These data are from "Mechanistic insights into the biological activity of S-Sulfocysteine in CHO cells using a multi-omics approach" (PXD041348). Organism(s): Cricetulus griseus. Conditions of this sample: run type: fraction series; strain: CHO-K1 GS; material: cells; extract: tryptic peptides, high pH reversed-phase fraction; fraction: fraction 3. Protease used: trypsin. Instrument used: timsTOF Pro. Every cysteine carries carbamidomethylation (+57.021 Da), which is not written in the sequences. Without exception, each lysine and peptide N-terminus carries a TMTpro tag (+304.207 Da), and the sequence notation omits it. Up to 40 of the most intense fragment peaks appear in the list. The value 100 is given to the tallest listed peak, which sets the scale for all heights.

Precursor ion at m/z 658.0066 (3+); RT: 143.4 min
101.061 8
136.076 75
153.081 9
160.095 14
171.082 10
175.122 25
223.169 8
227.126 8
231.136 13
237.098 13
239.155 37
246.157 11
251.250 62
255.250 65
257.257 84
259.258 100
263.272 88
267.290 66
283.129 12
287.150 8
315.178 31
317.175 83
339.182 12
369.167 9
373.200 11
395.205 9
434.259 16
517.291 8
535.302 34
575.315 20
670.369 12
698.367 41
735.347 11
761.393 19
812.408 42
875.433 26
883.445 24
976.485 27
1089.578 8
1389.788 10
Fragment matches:
- 175.122: y(1)
- 246.157: y(2)
- 575.315: y(5)
- 761.393: y(6)
- 875.433: y(7)
- 976.485: y(8)
- 1089.578: y(9)
- 434.259: b(1)
- 535.302: b(2)
- 698.367: b(3)
- 812.408: b(4)
- 883.445: b(5)
- 517.291: b(2)-H2O
- 670.369: a(3)
- 136.076: Y immonium
Assignment: ETYNALTNWLTDAR
Probability: 0.99
Other possibilities: none close
Modified residues: only the fixed ones; Monoisotopic mass: 1971.0022 Da; Matched intensity: 33%; Bonds covered: 11 of 13; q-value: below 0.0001; Order not fixed by the main ion series: L10-D12